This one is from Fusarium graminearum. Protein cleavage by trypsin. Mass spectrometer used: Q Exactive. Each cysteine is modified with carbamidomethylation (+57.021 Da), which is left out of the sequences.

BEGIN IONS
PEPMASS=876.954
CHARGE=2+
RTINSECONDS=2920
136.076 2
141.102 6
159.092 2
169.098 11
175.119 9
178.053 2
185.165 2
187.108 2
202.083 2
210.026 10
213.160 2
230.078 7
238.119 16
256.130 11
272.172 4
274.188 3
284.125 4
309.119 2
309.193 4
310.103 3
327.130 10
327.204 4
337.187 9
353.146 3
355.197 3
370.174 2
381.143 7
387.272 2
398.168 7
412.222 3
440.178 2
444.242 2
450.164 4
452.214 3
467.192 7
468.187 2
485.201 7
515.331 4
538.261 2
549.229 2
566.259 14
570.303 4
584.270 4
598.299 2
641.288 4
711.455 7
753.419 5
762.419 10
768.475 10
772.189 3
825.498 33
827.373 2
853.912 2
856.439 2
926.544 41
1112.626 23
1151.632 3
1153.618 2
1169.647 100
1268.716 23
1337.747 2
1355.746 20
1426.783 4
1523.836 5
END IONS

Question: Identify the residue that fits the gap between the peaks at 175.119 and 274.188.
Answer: The gap is 99.069, which matches valine (V), residue mass 99.068.

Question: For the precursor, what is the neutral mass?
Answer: With 1.00728 as the proton mass, (m/z − 1.00728) × 2 = 1751.893 Da.

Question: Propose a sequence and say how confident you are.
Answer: NDPASVGWTGGPVQLVR
Est. probability: 0.99
Alternatives: -

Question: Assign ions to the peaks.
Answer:
y11 1169.647
y9 926.544
y8 825.498
y12 1268.716
y10 1112.626
y13 1355.746
PAS-H2O internal 238.119
b6-H2O 566.259
PA internal 169.098
PAS internal 256.130
y7 768.475
b3 327.130
y15(2+) 762.419
y1 175.119
b4-NH3 381.143
b5-H2O 467.192
y6 711.455
b4 398.168
b2 230.078
b5 485.201
PA-CO internal 141.102
y15-H2O(2+) 753.419
y15 1523.836
y14 1426.783
DPA internal 284.125
b6 584.270
b7 641.288
y4 515.331
PASV internal 355.197
b3-NH3 310.103
y2 274.188
y11-H2O 1151.632
PASVG internal 412.222
W immonium 159.092
a2 202.083
PASVGW internal 598.299
LV-CO internal 185.165
y3 387.272
a4 370.174
b3-H2O 309.119
b8 827.373
SV internal 187.108
y13-H2O 1337.747
LV internal 213.160

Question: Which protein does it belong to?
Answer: Putative lipoate-protein ligase A (MDCFG202_LOCUS63860, A0A9N8NDR6, Gibberella zeae), residues 104 to 120 (shared; other genes: 1).

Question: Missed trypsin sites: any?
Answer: It has none.